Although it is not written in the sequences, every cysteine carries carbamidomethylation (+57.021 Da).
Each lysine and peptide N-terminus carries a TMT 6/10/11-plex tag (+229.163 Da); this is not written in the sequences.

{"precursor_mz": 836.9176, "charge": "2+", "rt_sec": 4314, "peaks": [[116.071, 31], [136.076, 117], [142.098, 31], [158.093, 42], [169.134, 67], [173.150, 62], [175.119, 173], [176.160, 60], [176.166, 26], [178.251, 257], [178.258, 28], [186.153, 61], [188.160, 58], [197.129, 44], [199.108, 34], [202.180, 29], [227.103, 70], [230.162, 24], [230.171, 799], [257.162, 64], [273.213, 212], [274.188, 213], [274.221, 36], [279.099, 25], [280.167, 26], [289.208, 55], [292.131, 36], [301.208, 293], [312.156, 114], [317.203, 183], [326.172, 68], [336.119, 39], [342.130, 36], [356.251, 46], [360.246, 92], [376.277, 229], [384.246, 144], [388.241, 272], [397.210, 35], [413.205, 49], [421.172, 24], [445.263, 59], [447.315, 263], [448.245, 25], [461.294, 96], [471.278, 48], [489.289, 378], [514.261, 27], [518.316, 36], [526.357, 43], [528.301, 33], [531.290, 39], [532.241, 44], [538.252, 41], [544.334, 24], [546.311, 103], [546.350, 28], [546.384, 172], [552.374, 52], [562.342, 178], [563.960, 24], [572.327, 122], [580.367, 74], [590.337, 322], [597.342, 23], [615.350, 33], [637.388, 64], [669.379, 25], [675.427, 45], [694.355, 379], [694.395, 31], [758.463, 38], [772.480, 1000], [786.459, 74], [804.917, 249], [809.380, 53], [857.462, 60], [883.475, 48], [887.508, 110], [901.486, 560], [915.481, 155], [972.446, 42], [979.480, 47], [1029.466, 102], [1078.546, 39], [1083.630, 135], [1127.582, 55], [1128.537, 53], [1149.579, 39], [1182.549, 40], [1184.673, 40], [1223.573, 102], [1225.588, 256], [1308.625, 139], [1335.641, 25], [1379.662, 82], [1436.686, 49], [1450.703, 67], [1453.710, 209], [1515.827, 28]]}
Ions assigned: 136.076 = Imm-Y; 158.093 = y1-NH3; 175.119 = y1; 230.171 = whole tag; 257.162 = y2-NH3; 273.213 = a1; 274.188 = y2; 301.208 = b1; 384.246 = b2-CH4SO; 448.245 = b2; 514.261 = y5-NH3; 531.290 = y5; 580.367 = b4-CH4SO; 637.388 = b5-CH4SO; 694.355 = y6; 804.917 = parent-CH4SO++; 809.380 = y7; 915.481 = b7-CH4SO; 972.446 = y8; 979.480 = b7; 1029.466 = y9; 1078.546 = b8-CH4SO; 1128.537 = y10; 1149.579 = b9-CH4SO; 1225.588 = y11; 1308.625 = y12-CH4SO; 1335.641 = b11-CH4SO
ID: AM[Oxidation]PVGYDYAGEVR (99%)
Monoisotopic mass: 1671.8129 Da
Share of listed intensity explained: 35%
Measured neutral mass: 1671.821 Da
Order not fixed by the main ion series: A9-E11

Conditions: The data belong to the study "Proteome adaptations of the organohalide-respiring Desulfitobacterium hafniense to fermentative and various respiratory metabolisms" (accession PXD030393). Species of origin: Desulfitobacterium hafniense DCB-2. The proteins had been digested by trypsin. Instrument: Orbitrap Fusion Lumos (fragmentation by HCD).